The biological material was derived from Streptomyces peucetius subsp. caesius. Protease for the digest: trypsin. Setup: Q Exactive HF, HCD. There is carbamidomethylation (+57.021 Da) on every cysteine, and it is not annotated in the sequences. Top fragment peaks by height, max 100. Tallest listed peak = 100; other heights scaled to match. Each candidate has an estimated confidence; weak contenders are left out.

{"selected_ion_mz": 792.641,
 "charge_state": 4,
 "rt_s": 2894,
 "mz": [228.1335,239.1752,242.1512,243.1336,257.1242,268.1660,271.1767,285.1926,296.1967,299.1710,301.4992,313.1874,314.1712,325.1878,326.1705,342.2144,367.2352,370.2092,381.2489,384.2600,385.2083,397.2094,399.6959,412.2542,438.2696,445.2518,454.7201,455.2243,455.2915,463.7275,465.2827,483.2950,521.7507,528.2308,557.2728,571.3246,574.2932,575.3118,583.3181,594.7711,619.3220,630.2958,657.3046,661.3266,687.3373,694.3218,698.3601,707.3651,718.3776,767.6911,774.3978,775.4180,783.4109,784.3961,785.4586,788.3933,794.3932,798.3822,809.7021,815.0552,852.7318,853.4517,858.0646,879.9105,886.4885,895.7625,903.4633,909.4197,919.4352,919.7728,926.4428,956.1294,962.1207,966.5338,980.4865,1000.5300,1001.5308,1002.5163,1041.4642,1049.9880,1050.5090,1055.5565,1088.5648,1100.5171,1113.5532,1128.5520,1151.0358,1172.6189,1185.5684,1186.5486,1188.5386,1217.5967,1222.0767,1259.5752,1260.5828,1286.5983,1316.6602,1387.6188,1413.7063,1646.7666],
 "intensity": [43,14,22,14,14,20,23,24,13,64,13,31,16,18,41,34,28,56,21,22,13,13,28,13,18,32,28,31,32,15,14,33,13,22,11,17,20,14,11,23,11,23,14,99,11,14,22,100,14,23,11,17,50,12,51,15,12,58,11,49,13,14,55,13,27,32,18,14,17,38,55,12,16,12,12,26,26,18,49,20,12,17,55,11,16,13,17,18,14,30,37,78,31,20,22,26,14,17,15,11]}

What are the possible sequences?
IGLGAALEAATTGREPNSAGAAFDQHSEAQAR
Probability: 0.99

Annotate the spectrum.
[(228.1335, "internal GLG"), (242.1512, "internal LGA"), (299.1710, "internal GLGA"), (313.1874, "internal LGAA"), (314.1712, "internal ALE"), (384.2600, "a_5"), (385.2083, "internal AALE"), (399.6959, "y_7(2+)"), (412.2542, "b_5"), (445.2518, "y_4"), (454.7201, "y_8-18(2+)"), (455.2243, "y_8-18(2+)+i"), (463.7275, "y_8(2+)"), (465.2827, "b_6-18"), (483.2950, "b_6"), (557.2728, "y_5-17"), (574.2932, "y_5"), (594.7711, "y_10(2+)"), (630.2958, "y_11(2+)"), (657.3046, "y_12-17(2+)"), (661.3266, "y_6"), (694.3218, "y_13(2+)"), (767.6911, "y_22(3+)"), (788.3933, "parent-17(4+)"), (798.3822, "y_7"), (815.0552, "y_24(3+)"), (858.0646, "y_25(3+)"), (895.7625, "y_26(3+)"), (909.4197, "y_8-17"), (919.4352, "y_27(3+)"), (919.7728, "y_27(3+)+i"), (926.4428, "y_8"), (962.1207, "y_29(3+)"), (1041.4642, "y_9"), (1049.9880, "y_20(2+)"), (1100.5171, "y_21(2+)"), (1151.0358, "y_22(2+)"), (1185.5684, "b_25(2+)"), (1186.5486, "y_23(2+)"), (1188.5386, "y_10"), (1222.0767, "y_24(2+)"), (1259.5752, "y_11"), (1260.5828, "y_11+i"), (1286.5983, "y_25(2+)"), (1387.6188, "y_13")]

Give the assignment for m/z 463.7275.
The peak at m/z 463.7275 belongs to y_8(2+), i.e. the last 8 residues (QHSEAQAR), charge 2+.

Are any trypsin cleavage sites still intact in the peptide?
The sequence shows 1: after R14.

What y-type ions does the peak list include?
y4, y5, y6, y7, y8, y9, y10, y11, y13, y20, y21, y22, y23, y24, y25, y26, y27 and y29.

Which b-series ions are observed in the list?
b5, b6 and b25.